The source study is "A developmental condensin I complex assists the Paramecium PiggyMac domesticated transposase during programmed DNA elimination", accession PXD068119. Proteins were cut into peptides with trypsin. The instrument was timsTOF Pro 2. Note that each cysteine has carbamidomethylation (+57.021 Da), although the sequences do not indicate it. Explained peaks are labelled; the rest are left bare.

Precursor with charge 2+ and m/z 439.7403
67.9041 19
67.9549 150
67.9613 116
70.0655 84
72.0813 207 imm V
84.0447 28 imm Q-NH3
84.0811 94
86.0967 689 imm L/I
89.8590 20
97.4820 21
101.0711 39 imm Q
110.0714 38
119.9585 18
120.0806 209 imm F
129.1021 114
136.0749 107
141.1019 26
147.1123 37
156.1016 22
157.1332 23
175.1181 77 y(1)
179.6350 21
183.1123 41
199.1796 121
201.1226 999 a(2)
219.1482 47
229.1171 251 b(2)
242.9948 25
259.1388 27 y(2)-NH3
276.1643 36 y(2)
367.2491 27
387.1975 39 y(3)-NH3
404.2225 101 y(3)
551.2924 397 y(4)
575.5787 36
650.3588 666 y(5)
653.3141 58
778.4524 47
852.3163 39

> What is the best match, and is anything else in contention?
1) DIVFQTR (prob. 99%)

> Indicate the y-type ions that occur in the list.
y1, y2, y3, y4 and y5.

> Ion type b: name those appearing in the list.
b2.